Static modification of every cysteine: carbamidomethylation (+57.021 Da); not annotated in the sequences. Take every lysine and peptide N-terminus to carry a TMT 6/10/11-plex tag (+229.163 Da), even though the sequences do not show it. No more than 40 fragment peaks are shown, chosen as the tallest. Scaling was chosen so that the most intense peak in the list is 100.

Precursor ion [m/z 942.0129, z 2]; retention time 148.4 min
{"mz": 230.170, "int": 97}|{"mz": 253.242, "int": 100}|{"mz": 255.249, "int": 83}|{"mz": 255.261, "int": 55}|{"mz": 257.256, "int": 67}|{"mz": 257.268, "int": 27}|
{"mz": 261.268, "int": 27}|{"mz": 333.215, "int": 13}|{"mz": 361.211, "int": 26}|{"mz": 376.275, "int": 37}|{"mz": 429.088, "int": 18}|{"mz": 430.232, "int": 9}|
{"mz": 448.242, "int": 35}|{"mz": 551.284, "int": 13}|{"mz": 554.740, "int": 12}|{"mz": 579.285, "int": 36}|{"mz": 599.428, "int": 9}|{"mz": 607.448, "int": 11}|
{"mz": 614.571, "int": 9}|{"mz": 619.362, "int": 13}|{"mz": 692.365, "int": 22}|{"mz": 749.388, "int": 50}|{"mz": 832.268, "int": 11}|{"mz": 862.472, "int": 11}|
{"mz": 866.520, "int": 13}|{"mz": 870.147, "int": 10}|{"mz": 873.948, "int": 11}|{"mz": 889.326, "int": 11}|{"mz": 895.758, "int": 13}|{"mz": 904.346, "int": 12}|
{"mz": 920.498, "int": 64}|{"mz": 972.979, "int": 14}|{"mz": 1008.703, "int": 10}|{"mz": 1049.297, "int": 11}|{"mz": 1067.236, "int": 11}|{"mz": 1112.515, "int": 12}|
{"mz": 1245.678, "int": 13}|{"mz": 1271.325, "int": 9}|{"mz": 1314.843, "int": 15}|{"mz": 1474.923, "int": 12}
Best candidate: MSMLGLTPGFQDK - 0.99
Formula: C78[13C]8H141N17[15N]2O23S2; Explained intensity: 41%; Bonds covered: 9 of 12; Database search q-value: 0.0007; Specificity: one end was not made by the enzyme; Order taken from the database: P8-F10, Q11-D12
Marked peaks: 230.170 [intact tag], 333.215 [a1], 361.211 [b1], 376.275 [y1], 430.232 [b2-H2O], 448.242 [b2], 551.284 [a3], 579.285 [b3], 619.362 [y3], 692.365 [b4], 749.388 [b5], 862.472 [b6], 920.498 [y6]

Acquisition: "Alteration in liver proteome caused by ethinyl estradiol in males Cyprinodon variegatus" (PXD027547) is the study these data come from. The sample originates from Cyprinodon variegatus. Sample conditions: run type: fraction series; material: liver; sex: male; TMT mix: 5 ethinyl estradiol 100 ng/L pools and 5 solvent control (DMSO) pools; time: 7 days exposure. Proteins were cut into peptides with trypsin. Acquisition was done on LTQ Orbitrap Elite.